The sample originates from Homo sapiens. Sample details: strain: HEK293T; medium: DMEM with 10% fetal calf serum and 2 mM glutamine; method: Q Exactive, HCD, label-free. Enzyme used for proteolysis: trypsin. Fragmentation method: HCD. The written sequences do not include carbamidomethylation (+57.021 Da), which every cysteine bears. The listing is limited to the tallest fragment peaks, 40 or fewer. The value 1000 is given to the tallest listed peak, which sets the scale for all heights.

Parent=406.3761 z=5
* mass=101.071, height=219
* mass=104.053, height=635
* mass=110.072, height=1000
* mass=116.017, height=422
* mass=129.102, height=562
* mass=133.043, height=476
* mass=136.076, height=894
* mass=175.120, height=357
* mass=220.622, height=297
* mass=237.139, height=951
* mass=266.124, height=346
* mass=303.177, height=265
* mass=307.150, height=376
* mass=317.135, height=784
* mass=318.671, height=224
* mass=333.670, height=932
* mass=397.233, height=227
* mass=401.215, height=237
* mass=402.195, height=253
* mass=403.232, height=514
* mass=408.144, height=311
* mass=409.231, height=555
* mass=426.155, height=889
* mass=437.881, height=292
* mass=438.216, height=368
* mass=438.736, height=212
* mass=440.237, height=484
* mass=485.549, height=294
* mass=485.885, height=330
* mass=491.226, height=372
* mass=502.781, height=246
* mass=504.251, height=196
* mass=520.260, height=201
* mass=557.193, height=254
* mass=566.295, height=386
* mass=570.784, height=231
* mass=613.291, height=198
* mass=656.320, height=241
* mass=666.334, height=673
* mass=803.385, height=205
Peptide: HQCMCGNTHVHPEHAGR [99%]
Chemical formula: C80H122N32O25S3
Theoretical neutral mass: 2026.8421 Da
Explained intensity: 55%
Backbone bonds with an ion: 11 of 16
From protein: Histone deacetylase 5 (HDAC5, Q9UQL6)
Location: 694-710
Taxon: Homo sapiens
Stretches of unproven order: H1-Q2, G6-N7, H9-V10, P12-E13, A15-G16
Assignments:
imm Q: 101.07
imm M: 104.05
imm H: 110.07
imm C(cam): 133.04
y_1: 175.12
y_4^2: 220.62
b_2: 266.12
y_3: 303.18
y_6^2: 333.67
y_7^2: 402.20
b_3-H2O: 408.14
b_3: 426.16
y_12^3: 437.88
y_12^3 13C: 438.22
y_4: 440.24
y_13^3: 491.23
y_9^2: 520.26
b_4: 557.19
y_10^2: 570.78
y_12^2: 656.32
y_6: 666.33
y_7: 803.39